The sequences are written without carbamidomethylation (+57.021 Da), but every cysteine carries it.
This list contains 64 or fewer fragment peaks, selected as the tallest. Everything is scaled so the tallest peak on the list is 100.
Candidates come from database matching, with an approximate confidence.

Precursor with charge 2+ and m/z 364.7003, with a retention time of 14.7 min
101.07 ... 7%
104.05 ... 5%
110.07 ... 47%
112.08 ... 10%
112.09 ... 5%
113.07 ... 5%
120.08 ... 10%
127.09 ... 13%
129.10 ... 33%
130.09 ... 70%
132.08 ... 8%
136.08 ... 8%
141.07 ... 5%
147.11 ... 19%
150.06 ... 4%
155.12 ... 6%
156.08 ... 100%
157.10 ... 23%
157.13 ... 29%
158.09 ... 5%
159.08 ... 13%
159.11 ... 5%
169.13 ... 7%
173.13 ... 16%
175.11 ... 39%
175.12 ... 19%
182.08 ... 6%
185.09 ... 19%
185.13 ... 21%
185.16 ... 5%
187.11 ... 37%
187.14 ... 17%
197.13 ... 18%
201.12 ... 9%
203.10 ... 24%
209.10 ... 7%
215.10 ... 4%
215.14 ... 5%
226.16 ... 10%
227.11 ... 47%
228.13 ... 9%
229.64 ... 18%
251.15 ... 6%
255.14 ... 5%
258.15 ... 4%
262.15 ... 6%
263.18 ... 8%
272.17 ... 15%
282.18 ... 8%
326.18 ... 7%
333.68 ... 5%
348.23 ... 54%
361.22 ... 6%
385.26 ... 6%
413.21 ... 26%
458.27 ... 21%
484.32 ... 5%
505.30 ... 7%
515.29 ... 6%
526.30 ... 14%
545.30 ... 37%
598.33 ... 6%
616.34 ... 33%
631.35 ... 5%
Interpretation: TTISVAH
Match probability: 0.98
Lower-ranked matches: none close
Modifications: none
Formula: C31H53N9O11
Mass error: -0.6 ppm
Explained intensity: 32%
Measured neutral mass: 727.386 Da
Peptide ends: one end was not made by the enzyme
Peak identities: 156.08 (y1 +H), 227.11 (y2 +A), 326.18 (y3 +V), 413.21 (y4 +S), 526.30 (y5 +I), 203.10 (b2 +TT), 209.10 (y2-18), 185.09 (b2-18), 175.11 (a2), 258.15 (SVA internal), 110.07 (imm(H))

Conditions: Sample origin: Homo sapiens. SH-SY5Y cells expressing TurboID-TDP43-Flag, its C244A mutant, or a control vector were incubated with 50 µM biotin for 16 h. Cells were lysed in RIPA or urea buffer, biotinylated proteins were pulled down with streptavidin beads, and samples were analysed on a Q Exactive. Conditions of this sample: strain: SH-SY5Y; material: cells; genotype: TurboID-TDP43 wild type; extract: streptavidin pull-down. Digestion: trypsin. Run on Q Exactive, fragmented with HCD.